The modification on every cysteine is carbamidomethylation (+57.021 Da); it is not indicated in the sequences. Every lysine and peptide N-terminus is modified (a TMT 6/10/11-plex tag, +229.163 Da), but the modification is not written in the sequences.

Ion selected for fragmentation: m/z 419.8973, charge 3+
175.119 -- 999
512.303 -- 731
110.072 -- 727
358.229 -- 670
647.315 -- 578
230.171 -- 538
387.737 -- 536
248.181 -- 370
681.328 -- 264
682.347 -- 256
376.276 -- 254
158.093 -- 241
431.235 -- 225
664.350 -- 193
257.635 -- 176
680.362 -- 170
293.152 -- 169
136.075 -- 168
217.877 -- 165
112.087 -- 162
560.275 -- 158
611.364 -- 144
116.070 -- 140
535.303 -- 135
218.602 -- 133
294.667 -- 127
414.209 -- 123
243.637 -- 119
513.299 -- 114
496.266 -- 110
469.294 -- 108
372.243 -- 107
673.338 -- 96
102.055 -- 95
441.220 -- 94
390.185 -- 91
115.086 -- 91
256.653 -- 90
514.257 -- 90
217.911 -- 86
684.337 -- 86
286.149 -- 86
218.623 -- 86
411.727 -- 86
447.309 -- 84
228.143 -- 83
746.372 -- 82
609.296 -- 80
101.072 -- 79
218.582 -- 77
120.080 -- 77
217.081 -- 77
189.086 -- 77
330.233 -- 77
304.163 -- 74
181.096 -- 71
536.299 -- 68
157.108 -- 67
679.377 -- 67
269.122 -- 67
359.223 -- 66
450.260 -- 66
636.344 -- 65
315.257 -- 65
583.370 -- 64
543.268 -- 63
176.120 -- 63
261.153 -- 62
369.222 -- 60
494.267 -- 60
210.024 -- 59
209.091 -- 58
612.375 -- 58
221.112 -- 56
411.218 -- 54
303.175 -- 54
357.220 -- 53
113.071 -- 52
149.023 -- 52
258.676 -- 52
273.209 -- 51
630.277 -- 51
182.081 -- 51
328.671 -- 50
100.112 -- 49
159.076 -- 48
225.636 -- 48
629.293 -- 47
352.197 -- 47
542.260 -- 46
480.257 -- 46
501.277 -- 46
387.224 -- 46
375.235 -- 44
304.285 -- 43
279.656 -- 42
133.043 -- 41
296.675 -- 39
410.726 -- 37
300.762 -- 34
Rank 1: QPGVSEQQR, probability 99%
Modified residues: only the fixed ones; Mass error: +2.0 ppm; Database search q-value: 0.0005
Annotated peaks: Imm-Q (101.07); Imm-E (102.06); Imm-R-NH3 (112.09); y1-H2O (157.11); y1-NH3 (158.09); y1 (175.12); whole tag (230.17); y2-NH3 (286.15); y2 (303.18); a1 (330.23); b1 (358.23); y3-NH3 (414.21); y3 (431.24); b3 (512.30); y4-H2O (542.26); y4 (560.28); a4 (583.37); b4 (611.36); y5-H2O (629.29); y5-NH3 (630.28); y5 (647.32); y6 (746.37)

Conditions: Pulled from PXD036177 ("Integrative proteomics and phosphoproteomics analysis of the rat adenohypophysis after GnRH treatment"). The analysed material came from Rattus norvegicus. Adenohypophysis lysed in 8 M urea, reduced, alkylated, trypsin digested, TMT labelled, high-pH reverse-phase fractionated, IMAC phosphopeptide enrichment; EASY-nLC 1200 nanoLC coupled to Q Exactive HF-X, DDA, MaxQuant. Recorded for this sample: material: adenohypophysis; multiplexed conditions: negative control and GnRH (gonadorelin) treated. Peptides were produced with trypsin as the protease. Fragmentation | HCD.